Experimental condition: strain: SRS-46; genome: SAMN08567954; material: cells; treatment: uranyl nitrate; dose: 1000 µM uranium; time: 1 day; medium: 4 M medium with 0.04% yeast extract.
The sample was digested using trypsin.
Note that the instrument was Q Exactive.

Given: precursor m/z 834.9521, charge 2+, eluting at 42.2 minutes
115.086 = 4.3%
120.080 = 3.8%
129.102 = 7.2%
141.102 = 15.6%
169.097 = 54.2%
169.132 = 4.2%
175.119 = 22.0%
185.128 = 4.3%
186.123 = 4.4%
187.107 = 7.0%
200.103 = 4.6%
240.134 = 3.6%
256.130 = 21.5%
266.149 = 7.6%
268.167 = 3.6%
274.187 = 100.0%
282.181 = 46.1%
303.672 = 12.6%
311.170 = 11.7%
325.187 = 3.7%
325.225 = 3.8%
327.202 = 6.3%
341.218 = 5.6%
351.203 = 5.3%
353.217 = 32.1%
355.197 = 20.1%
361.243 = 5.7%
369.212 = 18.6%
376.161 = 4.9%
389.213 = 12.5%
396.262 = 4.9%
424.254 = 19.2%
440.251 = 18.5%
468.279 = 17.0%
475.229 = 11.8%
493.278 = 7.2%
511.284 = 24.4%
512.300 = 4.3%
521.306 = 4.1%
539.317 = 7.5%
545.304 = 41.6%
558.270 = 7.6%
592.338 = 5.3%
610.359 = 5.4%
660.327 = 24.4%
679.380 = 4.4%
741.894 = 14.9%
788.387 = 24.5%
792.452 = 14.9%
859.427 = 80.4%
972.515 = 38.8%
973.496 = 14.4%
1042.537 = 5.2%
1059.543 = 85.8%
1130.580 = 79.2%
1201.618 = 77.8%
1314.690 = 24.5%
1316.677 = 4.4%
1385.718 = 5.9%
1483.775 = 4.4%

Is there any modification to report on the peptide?
Negative.

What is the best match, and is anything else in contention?
VSPALAASLAQDGVDVR (99%)

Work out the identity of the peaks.
y_1	175.119
y_2	274.187
y_3	389.213
y_5	545.304
y_6	660.327
y_7	788.387
y_8	859.427
y_9	972.515
y_10	1059.543
y_11	1130.580
y_12	1201.618
y_13	1314.690
y_14	1385.718
y_15(2+)	741.894
b_2	187.107
b_4	355.197
b_5	468.279
b_6	539.317
b_7	610.359
b_2-H2O	169.097
b_3-H2O	266.149
b_6-H2O	521.306
b_7-H2O	592.338
b_8-H2O	679.380
b_9-H2O	792.452
a_4	327.202
int AL	185.128
int AQ	200.103
int SPA	256.130
int PAL	282.181
int PALA	353.217
int SPAL	369.212
int PALAA	424.254
int PALAAS	511.284